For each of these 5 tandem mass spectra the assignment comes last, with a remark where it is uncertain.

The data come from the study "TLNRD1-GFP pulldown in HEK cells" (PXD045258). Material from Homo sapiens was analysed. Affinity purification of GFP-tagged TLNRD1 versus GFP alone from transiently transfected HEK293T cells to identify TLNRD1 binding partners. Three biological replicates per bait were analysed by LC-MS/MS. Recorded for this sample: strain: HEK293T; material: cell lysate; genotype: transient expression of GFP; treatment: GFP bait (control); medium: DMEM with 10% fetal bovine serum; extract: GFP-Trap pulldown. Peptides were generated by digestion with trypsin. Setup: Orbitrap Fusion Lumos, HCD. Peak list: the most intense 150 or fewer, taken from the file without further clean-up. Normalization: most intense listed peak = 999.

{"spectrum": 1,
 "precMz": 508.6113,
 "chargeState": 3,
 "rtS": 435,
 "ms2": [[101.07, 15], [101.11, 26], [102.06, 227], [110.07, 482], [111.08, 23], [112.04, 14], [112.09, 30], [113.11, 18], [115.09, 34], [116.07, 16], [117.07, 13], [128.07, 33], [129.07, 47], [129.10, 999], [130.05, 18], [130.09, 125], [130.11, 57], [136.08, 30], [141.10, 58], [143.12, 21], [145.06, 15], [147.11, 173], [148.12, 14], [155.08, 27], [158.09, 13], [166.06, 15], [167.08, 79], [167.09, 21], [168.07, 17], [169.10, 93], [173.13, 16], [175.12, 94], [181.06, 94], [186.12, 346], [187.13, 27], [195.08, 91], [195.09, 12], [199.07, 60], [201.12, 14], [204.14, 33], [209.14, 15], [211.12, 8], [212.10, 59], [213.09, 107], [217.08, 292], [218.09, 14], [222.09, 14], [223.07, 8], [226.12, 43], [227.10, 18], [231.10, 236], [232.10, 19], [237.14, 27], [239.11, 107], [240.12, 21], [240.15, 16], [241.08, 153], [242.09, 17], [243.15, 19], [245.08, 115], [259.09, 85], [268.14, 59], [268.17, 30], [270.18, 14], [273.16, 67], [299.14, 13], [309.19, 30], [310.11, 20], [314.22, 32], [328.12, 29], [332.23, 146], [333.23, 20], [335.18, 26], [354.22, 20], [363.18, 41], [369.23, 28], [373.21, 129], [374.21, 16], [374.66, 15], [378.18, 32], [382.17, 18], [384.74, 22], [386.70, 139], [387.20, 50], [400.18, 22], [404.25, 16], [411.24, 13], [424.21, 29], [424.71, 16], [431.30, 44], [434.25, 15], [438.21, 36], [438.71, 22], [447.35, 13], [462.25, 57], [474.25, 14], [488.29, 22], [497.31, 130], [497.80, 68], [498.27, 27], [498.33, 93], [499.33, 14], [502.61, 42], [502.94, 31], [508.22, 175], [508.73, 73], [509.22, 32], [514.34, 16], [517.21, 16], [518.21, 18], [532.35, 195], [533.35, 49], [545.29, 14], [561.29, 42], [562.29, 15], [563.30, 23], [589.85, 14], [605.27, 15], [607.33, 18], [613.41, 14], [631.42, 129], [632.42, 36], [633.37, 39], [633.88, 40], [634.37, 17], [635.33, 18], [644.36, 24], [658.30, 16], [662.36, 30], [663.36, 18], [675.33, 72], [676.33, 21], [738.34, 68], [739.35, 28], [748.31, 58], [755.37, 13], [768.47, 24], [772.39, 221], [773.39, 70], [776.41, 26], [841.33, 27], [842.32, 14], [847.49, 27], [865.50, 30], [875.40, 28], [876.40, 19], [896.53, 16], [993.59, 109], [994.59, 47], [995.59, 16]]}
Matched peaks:
y1: 147.11
y2: 332.23
y3: 431.30
y4: 532.35
y5: 631.42
y6: 768.47
y6++: 384.74
y8: 896.53
y9: 993.59
y11++: 589.85
y12++: 633.37
b2: 259.09
y1-H2O: 129.10
y1-NH3: 130.09
y2-H2O: 314.22
y4-H2O: 514.34
y5-H2O: 613.41
y9-H2O++: 488.29
b2-H2O: 241.08
b3-H2O: 328.12
b8-H2O: 738.34
b9-H2O: 875.40
b9-H2O++: 438.21
a1: 102.06
a2: 231.10
precursor-H2O+++: 502.61
int PGA: 226.12
int SGK: 273.16
int KPGA: 354.22
int PGAH: 363.18
int PGAHV: 462.25
int PGAHVT: 563.30
Imm-K: 101.11
Imm-H: 110.07
Imm-H M+1: 111.08
y1-H2O M+1: 130.11
y1 M+1: 148.12
a2 M+1: 232.10
b2-H2O M+1: 242.09
y2 M+1: 333.23
b9-H2O++ M+1: 438.71
precursor-H2O+++ M+1: 502.94
y4 M+1: 533.35
y5 M+1: 632.42
y12++ M+1: 633.88
b8-H2O M+1: 739.35
b9-H2O M+1: 876.40
y9 M+1: 994.59
y9 M+2: 995.59
Candidate: EESGKPGAHVTVK[Carbamidomethyl]K (prob. 75%); none of these (prob. 25%)
Precursor neutral mass: 1522.812 Da

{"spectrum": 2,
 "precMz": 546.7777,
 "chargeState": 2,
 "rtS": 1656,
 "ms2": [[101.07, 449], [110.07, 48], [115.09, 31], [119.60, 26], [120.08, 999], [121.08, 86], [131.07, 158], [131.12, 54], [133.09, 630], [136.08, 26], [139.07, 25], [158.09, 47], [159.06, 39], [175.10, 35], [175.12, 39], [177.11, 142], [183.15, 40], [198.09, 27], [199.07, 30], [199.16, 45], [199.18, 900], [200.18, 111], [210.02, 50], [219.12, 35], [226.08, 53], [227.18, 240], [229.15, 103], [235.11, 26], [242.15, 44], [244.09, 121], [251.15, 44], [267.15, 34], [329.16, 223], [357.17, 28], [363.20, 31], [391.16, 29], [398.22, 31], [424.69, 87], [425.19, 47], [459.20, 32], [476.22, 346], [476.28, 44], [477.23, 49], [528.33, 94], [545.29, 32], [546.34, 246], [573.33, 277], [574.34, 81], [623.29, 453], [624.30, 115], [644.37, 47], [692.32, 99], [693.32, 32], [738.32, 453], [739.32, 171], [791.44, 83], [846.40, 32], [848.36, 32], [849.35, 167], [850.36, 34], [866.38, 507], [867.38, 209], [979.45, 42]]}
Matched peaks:
y1: 175.12
y3: 329.16
y4: 476.22
y5: 623.29
y6: 738.32
y7: 866.38
y8: 979.45
b2: 227.18
y1-NH3: 158.09
y4-NH3: 459.20
y7-H2O: 848.36
y7-NH3: 849.35
y7-H2O++: 424.69
a2: 199.18
int LQ: 242.15
int QD: 244.09
int LQD: 357.17
int QDF: 391.16
Imm-Q: 101.07
Imm-F: 120.08
Imm-F M+1: 121.08
a2 M+1: 200.18
y7-H2O++ M+1: 425.19
y4 M+1: 477.23
y5 M+1: 624.30
y6 M+1: 739.32
y7-NH3 M+1: 850.36
y7 M+1: 867.38
Candidate: LLQDFFN[Ammonia-loss]GR (prob. 60%); none of these (prob. 40%)
Precursor neutral mass: 1091.541 Da

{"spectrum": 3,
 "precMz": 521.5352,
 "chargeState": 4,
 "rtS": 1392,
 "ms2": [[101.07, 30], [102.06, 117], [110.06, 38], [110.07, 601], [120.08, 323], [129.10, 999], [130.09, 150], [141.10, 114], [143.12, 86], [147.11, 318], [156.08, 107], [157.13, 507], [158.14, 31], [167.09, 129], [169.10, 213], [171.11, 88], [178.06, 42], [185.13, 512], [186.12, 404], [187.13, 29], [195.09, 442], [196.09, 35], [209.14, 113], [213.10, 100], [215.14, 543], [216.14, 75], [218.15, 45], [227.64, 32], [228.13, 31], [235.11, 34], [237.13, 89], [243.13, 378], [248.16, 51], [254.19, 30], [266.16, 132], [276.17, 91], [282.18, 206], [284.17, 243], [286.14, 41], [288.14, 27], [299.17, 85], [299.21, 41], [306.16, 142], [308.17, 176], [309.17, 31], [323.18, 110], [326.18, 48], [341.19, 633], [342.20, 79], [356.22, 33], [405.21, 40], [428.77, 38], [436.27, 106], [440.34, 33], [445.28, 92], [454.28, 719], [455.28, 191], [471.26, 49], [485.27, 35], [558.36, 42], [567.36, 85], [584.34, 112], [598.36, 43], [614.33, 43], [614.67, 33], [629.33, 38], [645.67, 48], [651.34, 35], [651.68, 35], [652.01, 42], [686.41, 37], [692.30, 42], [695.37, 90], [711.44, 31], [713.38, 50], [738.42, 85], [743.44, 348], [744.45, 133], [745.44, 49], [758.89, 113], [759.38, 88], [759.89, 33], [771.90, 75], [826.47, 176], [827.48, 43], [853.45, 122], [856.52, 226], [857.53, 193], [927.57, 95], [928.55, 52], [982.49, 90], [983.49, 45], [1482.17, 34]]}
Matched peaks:
y1: 147.11
y2: 284.17
y3: 341.19
y4: 454.28
y4++: 227.64
y5: 567.36
y7: 738.42
y8: 853.45
y9: 982.49
y11++: 629.33
y14++: 771.90
y16+++: 614.33
b2: 243.13
b3: 356.22
b5: 598.36
b6: 711.44
b7: 826.47
b13++: 758.89
y1-H2O: 129.10
y1-NH3: 130.09
y2-H2O: 266.16
y3-H2O: 323.18
y4-H2O: 436.27
a2: 215.14
int GI-CO: 143.12
int GH-CO: 167.09
int GI: 171.11
int GH: 195.09
int NI: 228.13
int FK: 276.17
int GID: 286.14
int LK[Carbamidomethyl]: 299.21
int LGH: 308.17
int FKE: 405.21
int K[Carbamidomethyl]GID: 471.26
Imm-E: 102.06
Imm-H: 110.07
Imm-F: 120.08
int GH M+1: 196.09
a2 M+1: 216.14
int LGH M+1: 309.17
y3 M+1: 342.20
y4 M+1: 455.28
b13++ M+1: 759.38
b7 M+1: 827.48
y9 M+1: 983.49
Candidate: IELK[Carbamidomethyl]GIDFKEDGNILGHK (prob. 75%); none of these (prob. 25%)
Precursor neutral mass: 2082.112 Da

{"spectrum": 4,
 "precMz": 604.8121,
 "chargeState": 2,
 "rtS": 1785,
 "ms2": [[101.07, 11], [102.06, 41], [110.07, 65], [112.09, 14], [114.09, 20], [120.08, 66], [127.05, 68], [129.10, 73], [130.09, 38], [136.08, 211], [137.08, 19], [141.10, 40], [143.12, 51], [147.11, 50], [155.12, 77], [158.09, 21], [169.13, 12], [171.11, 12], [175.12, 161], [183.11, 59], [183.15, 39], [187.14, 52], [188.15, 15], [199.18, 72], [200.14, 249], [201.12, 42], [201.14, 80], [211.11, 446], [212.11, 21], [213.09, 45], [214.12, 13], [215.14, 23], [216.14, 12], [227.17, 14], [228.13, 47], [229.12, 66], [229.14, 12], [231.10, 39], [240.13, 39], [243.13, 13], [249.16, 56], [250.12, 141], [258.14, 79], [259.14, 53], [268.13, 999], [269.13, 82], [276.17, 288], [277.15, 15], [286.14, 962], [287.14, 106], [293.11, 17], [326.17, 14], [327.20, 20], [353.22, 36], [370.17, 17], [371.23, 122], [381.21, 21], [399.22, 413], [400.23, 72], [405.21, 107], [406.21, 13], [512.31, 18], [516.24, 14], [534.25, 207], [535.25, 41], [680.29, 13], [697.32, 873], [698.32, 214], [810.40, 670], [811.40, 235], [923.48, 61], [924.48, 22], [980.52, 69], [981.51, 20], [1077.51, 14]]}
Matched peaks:
y1: 175.12
y2: 276.17
y3: 405.21
y4: 534.25
y5: 697.32
y6: 810.40
y7: 923.48
b2: 229.12
b3: 286.14
b4: 399.22
b5: 512.31
y1-NH3: 158.09
y2-NH3: 259.14
y4-H2O: 516.24
y5-NH3: 680.29
b2-H2O: 211.11
b3-H2O: 268.13
b4-H2O: 381.21
a1: 114.09
a2: 201.12
a3: 258.14
a4: 371.23
int GL-CO: 143.12
int GL: 171.11
int LI-CO: 199.18
int ET-H2O: 213.09
int LI: 227.17
int ET: 231.10
int IY-CO: 249.16
int IY: 277.15
int YE: 293.11
Imm-E: 102.06
Imm-R-NH3: 112.09
Imm-Y: 136.08
Imm-Y M+1: 137.08
b2-H2O M+1: 212.11
b3-H2O M+1: 269.13
b3 M+1: 287.14
b4 M+1: 400.23
y4 M+1: 535.25
y5 M+1: 698.32
y6 M+1: 811.40
y7 M+1: 924.48
Candidate: [Formyl]-ISGLIYEETR (prob. 85%); none of these (prob. 15%)
Matched intensity: 83%; Bond coverage: 8 of 9; Precursor neutral mass: 1207.610 Da

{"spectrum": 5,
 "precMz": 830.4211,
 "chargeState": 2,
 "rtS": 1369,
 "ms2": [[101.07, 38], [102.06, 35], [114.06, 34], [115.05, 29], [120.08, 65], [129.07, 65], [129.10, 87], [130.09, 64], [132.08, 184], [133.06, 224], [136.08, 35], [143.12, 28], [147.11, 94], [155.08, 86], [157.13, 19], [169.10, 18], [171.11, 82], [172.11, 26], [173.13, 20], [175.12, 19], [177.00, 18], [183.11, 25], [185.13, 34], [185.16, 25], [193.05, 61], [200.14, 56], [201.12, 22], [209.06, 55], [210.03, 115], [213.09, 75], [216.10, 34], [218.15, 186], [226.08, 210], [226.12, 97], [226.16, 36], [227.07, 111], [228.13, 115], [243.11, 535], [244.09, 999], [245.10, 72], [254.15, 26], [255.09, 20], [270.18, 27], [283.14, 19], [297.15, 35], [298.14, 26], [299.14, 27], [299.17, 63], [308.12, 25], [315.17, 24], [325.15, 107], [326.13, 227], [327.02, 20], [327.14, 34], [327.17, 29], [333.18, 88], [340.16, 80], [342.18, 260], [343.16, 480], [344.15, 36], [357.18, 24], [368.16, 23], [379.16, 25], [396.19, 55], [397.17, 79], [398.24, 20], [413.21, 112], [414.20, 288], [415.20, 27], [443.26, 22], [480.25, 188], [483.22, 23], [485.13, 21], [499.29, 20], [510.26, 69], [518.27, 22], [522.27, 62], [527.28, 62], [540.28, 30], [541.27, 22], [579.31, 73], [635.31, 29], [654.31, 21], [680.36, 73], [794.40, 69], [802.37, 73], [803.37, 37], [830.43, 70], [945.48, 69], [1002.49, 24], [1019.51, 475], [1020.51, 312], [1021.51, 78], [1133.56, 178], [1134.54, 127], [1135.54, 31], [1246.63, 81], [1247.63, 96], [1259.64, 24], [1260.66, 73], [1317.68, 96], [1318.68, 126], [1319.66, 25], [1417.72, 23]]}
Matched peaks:
y1: 147.11
y2: 218.15
y3: 333.18
y4: 480.25
y5: 579.31
y6: 680.36
y7: 794.40
y9: 1019.51
y9++: 510.26
y10: 1133.56
y11: 1246.63
y12: 1317.68
b2: 244.09
b3: 343.16
b4: 414.20
b5: 527.28
y1-H2O: 129.10
y1-NH3: 130.09
y2-H2O: 200.14
y2-NH3: 201.12
y9-NH3: 1002.49
b2-H2O: 226.08
b2-NH3: 227.07
b3-H2O: 325.15
b3-NH3: 326.13
b4-H2O: 396.19
b4-NH3: 397.17
a2: 216.10
a3: 315.17
a5: 499.29
int VA-CO: 143.12
int AL-CO: 157.13
int VA: 171.11
int AL: 185.13
int PQ: 226.12
int QV: 228.13
int QN: 243.11
int QVA: 299.17
int NPQ: 340.16
int PQNTV: 540.28
Imm-Q: 101.07
Imm-F: 120.08
b2 M+1: 245.10
b3-NH3 M+1: 327.14
b4 M+1: 415.20
y9 M+1: 1020.51
y9 M+2: 1021.51
y11 M+1: 1247.63
y12 M+1: 1318.68
Candidate: N[Deamidated]QVALNPQNTVFDAK (prob. 55%); NQ[Deamidated]VALNPQNTVFDAK (prob. 35%)
Localization is not certain.
Precursor neutral mass: 1658.828 Da